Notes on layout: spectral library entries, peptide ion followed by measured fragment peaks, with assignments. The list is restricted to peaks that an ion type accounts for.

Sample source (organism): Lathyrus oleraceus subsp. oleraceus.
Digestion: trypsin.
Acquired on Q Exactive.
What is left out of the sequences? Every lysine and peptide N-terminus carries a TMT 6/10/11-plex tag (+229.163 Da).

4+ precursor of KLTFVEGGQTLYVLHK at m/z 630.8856
mz[110.072]=2690 <H immonium>;mz[120.081]=827 <F immonium>;
mz[136.076]=4934 <Y immonium>;mz[230.170]=7056 <whole tag>;
mz[243.108]=590 <int(GGQ)>;mz[251.150]=584 <int(LH)>;
mz[376.276]=9165 <y(1)>;mz[513.335]=10000 <y(2)>;
mz[587.428]=958 <b(1)>;mz[626.419]=3708 <y(3)>;
mz[725.487]=1177 <y(4)>;mz[801.559]=2952 <b(3)>;
mz[1019.709]=1782 <a(5)>;mz[1047.700]=5396 <b(5)>;
mz[1148.742]=908 <a(6)>;mz[1176.742]=7134 <b(6)>;
mz[1233.764]=4592 <b(7)>;mz[1262.785]=590 <a(8)>;
mz[1290.787]=6709 <b(8)>;mz[1491.895]=1681 <a(10)>;
mz[1501.877]=8994 <b(10)-H2O>;mz[1519.887]=4861 <b(10)>;
mz[1614.958]=693 <b(11)-H2O>
Match confidence: near certain, 99%